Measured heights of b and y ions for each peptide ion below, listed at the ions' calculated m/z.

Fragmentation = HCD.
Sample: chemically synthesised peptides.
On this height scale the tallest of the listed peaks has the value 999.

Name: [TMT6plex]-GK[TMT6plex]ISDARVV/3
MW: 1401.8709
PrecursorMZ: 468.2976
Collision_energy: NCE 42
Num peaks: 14
118.086 30 y1+
217.155 70 y2+
287.192 30 b1+
322.728 70 b2++
373.256 20 y3+
379.270 60 b3++
422.786 70 b4++
444.293 909 y4+
480.300 999 b5++
515.818 150 b6++
559.320 30 y5+
646.352 50 y6+
759.436 30 y7+
1030.630 10 b6+

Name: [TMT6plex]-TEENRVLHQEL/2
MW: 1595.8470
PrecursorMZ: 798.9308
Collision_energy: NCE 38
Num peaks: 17
132.102 200 y1+
331.218 333 b1+
430.227 333 b5++
460.260 400 b2+
479.761 133 b6++
526.262 533 y4+
536.303 133 b7++
589.303 400 b3+
604.833 999 b8++
639.346 133 y5+
668.862 799 b9++
733.383 932 b10++
859.447 200 b5+
1008.559 400 y8+
1071.600 133 b7+
1137.601 200 y9+
1208.658 200 b8+

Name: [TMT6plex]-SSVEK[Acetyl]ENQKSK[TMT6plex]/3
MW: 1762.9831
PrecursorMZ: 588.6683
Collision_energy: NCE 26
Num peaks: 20
296.205 90 y3++
360.234 160 y4++
376.276 230 y1+
401.729 50 b5++
417.256 100 y5++
463.308 999 y2+
466.250 80 b6++
481.777 70 y6++
523.272 110 b7++
587.301 250 b8++
591.403 529 y3+
651.349 260 b9++
694.865 40 b10++
719.461 200 y4+
802.451 70 b5+
833.504 60 y5+
931.493 130 b6+
962.547 70 y6+
1045.536 100 b7+
1173.595 60 b8+

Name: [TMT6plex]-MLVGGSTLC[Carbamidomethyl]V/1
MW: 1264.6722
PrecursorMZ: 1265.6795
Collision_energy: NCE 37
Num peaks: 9
278.117 100 y2+
361.211 999 b1+
474.295 889 b2+
573.363 300 b3+
630.385 150 b4+
687.406 130 b5+
774.438 110 b6+
875.486 100 b7+
988.570 20 b8+

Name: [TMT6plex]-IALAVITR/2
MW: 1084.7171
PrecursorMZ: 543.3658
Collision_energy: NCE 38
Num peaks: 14
175.119 869 y1+
276.167 100 y2+
343.254 480 b1+
389.251 50 y3+
414.291 300 b2+
488.319 60 y4+
527.375 320 b3+
559.356 160 y5+
598.413 909 b4+
672.440 200 y6+
697.481 999 b5+
743.477 669 y7+
810.565 270 b6+
911.613 100 b7+

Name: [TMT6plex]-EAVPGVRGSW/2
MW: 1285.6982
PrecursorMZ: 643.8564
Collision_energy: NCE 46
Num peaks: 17
205.097 170 y1+
292.129 50 y2+
359.213 599 b1+
430.250 999 b2+
469.785 40 b7++
498.295 20 b8++
505.252 40 y4+
529.318 889 b3+
541.811 30 b9++
604.320 20 y5+
626.371 40 b4+
661.342 40 y6+
683.393 410 b5+
758.394 280 y7+
782.461 60 b6+
857.463 70 y8+
928.500 210 y9+

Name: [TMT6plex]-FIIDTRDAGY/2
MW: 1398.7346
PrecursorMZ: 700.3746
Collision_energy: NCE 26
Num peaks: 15
182.081 10 y1+
239.103 20 y2+
377.239 70 b1+
488.295 20 b6++
490.323 60 b2+
545.808 90 b7++
581.327 10 b8++
603.407 50 b3+
609.838 40 b9++
682.315 999 y6+
718.434 959 b4+
797.342 20 y7+
819.481 10 b5+
910.427 40 y8+
1023.511 50 y9+

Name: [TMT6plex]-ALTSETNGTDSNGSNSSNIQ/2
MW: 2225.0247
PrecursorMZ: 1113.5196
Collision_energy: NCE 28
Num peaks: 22
147.076 615 y1+
260.160 826 y2+
301.207 173 b1+
374.203 288 y3+
414.291 365 b2+
461.235 192 y4+
515.339 461 b3+
548.267 134 y5+
602.371 231 b4+
731.414 864 b5+
806.364 154 y8+
832.461 749 b6+
946.504 999 b7+
1003.526 231 b8+
1007.439 115 y10+
1104.573 768 b9+
1219.600 864 b10+
1306.632 519 b11+
1420.675 730 b12+
1477.697 250 b13+
1564.729 307 b14+
1678.772 231 b15+

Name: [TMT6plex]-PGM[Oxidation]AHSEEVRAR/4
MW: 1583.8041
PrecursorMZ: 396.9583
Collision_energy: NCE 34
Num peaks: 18
175.119 160 y1+
246.156 50 y2+
251.166 829 y4++
315.688 60 y5++
328.505 270 y8+++
352.184 70 y9+++
370.192 40 b5++
380.209 90 y6++
384.244 320 b2+
402.257 30 y3+
413.708 20 b6++
423.725 999 y7++
478.229 30 b7++
492.254 340 y8++
527.773 140 y9++
531.280 90 b3+
542.750 70 b8++
602.317 70 b4+

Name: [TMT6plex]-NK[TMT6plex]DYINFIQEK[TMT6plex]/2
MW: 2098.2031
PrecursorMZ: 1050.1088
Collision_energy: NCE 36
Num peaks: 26
344.213 120 b1+
376.276 999 y1+
505.318 440 y2+
546.826 40 b5++
603.848 260 b6++
633.377 529 y3+
677.382 220 b7++
701.471 150 b2+
733.924 90 b8++
746.461 190 y4+
797.953 80 b9++
816.498 979 b3+
862.475 50 b10++
878.506 100 y10++
893.529 180 y5+
979.561 350 b4+
1007.572 290 y6+
1092.645 310 b5+
1120.656 100 y7+
1206.688 390 b6+
1283.720 350 y8+
1353.757 330 b7+
1398.747 110 y9+
1466.841 200 b8+
1594.899 110 b9+
1723.942 80 b10+

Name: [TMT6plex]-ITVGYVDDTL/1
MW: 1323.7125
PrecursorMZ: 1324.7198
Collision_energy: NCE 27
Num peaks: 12
343.254 360 b1+
444.302 300 b2+
543.370 649 b3+
600.392 310 b4+
763.455 559 b5+
782.357 30 y7+
862.524 669 b6+
881.425 30 y8+
977.551 789 b7+
982.473 110 y9+
1092.578 999 b8+
1193.625 330 b9+

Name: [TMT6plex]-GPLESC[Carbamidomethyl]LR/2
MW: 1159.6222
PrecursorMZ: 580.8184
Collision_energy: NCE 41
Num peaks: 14
175.119 999 y1+
287.192 470 b1+
288.203 180 y2+
384.244 90 b2+
437.726 20 y7++
448.234 90 y3+
497.328 599 b3+
535.266 619 y4+
626.371 829 b4+
664.308 150 y5+
713.403 450 b5+
777.392 100 y6+
873.434 300 b6+
874.445 390 y7+

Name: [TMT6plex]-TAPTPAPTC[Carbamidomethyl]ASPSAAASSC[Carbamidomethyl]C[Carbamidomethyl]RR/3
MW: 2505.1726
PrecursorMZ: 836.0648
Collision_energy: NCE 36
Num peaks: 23
175.119 230 y1+
331.220 400 y2+
402.255 629 b2+
413.176 30 y6++
484.213 40 y8++
499.308 40 b3+
519.732 60 y9++
600.355 490 b4+
611.774 200 y11++
655.290 120 y12++
690.809 80 y13++
768.445 999 b6+
770.824 50 y14++
869.875 340 y16++
905.393 60 y17++
953.919 500 y18++
966.546 90 b8+
1004.443 60 y19++
1052.970 909 y20++
1088.488 380 y21++
1166.538 170 b21++
1222.542 70 y11+
1284.646 100 b11+

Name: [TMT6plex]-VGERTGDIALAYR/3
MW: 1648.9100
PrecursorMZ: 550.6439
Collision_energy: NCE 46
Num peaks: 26
175.119 699 y1+
329.239 180 b1+
336.206 60 b4++
338.182 110 y2+
386.260 140 b2+
409.219 170 y3+
415.240 20 b6++
472.754 999 b7++
515.303 250 b3+
522.303 190 y4+
529.296 200 b8++
564.814 340 b9++
568.315 30 y10++
593.341 330 y5+
621.356 110 b10++
656.875 20 b11++
661.347 30 y12++
706.425 370 y6+
738.406 30 b12++
821.452 60 y7+
829.473 10 b6+
878.473 130 y8+
944.500 110 b7+
979.521 130 y9+
1057.584 60 b8+
1128.621 80 b9+